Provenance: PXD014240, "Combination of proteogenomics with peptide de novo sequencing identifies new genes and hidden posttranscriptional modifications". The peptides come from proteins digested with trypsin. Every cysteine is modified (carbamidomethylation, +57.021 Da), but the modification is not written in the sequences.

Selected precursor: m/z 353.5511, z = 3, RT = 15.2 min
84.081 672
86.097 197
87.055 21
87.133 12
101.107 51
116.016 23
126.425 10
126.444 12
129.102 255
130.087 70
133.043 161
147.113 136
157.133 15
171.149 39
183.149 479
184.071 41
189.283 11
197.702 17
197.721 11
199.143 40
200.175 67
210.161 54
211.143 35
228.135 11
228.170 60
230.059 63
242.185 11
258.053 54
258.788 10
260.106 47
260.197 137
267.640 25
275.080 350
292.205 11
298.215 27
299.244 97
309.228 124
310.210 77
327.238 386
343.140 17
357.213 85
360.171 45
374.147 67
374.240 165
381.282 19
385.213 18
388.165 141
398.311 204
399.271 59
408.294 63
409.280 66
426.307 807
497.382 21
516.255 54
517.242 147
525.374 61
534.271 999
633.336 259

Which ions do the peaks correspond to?
84.081 imm(K-NH3), 86.097 imm(L/I), 87.055 imm(N), 101.107 a1, 129.102 y1-H2O, 130.087 y1-NH3, 133.043 imm(C(cam)), 147.113 y1, 171.149 int(VV-CO), 199.143 int(VV), 200.175 a2, 210.161 b2-H2O, 211.143 b2-NH3, 228.135 int(NL), 228.170 b2, 242.185 y2-H2O, 260.106 int(VC), 260.197 y2, 267.640 y4++, 275.080 int(CN), 298.215 int(VVV), 299.244 a3, 309.228 b3-H2O, 310.210 b3-NH3, 327.238 b3, 357.213 y3-NH3, 374.147 int(VCN), 374.240 y3, 388.165 int(CNL), 398.311 a4, 408.294 b4-H2O, 409.280 b4-NH3, 426.307 b4, 497.382 a5, 517.242 y4-NH3, 525.374 b5, 534.271 y4, 633.336 y5

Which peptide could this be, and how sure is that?
- KVVVVCNLK | 99%

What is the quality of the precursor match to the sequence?
The theoretical value, m/z 353.5512, yields a relative error of -0.3 ppm.

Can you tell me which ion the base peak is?
The signal at m/z 534.271 corresponds to y4, namely the last 4 residues (CNLK), charge 1+.

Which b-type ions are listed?
b2, b3, b4 and b5.